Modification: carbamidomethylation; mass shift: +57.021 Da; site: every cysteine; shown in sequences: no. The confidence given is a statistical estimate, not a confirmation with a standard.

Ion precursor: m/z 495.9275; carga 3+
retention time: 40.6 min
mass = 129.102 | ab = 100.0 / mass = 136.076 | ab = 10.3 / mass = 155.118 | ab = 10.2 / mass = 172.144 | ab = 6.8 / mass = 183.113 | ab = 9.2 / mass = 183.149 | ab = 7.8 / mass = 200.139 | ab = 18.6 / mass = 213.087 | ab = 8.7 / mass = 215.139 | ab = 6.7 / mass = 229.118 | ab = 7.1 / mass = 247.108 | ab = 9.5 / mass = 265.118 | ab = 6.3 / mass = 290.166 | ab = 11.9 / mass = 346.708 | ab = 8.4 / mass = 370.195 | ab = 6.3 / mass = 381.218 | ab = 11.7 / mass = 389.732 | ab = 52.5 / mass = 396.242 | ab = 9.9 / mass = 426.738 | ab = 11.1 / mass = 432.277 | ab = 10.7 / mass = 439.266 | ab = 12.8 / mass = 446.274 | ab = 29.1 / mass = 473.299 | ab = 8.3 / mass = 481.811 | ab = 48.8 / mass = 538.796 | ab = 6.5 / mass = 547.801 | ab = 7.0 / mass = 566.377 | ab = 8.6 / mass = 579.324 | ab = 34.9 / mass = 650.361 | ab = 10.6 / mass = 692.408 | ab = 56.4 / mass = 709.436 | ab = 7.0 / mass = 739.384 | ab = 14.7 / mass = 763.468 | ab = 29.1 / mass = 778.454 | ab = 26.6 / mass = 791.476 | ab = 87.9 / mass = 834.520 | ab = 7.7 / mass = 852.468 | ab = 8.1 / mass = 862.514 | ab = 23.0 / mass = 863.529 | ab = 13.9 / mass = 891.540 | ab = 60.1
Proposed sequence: EYVEILGEQRHL
Estimated probability: 0.90
Not ruled out: n/a
Monoisotopic mass: 1484.7623 Da; Error: -1.1 ppm; Cleavages seen: 3 of 11; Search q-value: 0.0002; Source protein: Splicing factor 3A subunit 3 (SF3A3, Q12874); Position in protein: 329-340; Species: Homo sapiens; Stretches of unproven order: E1-V3, E4-I5, G7-L12
Assigned peaks: {"y6": 739.384, "y6++": 370.195, "y7": 852.468, "y7++": 426.738, "y9++": 547.801, "y9-H2O++": 538.796, "a2": 265.118, "imm. Y": 136.076}

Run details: The sample material stems from Homo sapiens. The protein sample was treated with chymotrypsin for digestion. For these measurements the instrument was Q Exactive and fragmentation was done by HCD.